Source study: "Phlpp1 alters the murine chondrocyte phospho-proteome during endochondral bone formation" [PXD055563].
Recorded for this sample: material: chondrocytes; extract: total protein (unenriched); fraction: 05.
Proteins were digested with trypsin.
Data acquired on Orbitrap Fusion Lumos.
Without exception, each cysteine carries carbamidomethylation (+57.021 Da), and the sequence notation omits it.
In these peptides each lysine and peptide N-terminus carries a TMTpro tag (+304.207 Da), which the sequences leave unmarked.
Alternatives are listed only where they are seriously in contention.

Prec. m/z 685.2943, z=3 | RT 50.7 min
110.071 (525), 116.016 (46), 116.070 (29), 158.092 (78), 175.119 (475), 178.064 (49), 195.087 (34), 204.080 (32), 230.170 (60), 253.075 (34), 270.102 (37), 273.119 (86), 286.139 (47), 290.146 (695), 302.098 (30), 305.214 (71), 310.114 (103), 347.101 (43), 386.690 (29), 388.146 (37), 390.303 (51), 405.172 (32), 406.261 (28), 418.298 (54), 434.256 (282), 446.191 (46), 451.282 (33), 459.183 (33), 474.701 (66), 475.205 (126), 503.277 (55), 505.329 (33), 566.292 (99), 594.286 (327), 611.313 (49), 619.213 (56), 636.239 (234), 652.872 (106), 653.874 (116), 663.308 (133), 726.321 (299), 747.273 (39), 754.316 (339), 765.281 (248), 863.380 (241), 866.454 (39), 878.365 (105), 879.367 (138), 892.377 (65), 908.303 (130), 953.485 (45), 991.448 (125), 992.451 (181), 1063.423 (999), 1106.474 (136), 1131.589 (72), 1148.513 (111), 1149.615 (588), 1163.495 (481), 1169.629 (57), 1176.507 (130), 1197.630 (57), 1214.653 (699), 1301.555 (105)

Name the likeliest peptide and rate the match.
ECCHGDLLECADDR, probability 99%

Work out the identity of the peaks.
ion	m/z
y1 +R	175.119
y2 +D	290.146
y3 +D	405.172
y5 +CA	636.239
y6 +E	765.281
y7 +L	878.365
y8 +L	991.448
y9 +D	1106.474
y10 +G	1163.495
b1 +E	434.256
b2 +C	594.286
b3 +C	754.316
b4²⁺ +H	446.191
b5²⁺ +G	474.701
b6 +D	1063.423
b7 +L	1176.507
y1-NH3	158.092
y2-NH3	273.119
y3-NH3	388.146
y4-NH3	459.183
y5-NH3	619.213
y6-H2O	747.273
a1	406.261
a2	566.292
a3	726.321
a7	1148.513
int(HG)	195.087
int(GDL)	286.139
int(ADD)	302.098
int(HGD)	310.114
int(CAD)	347.101
immonium H	110.071
cleaved tag	305.214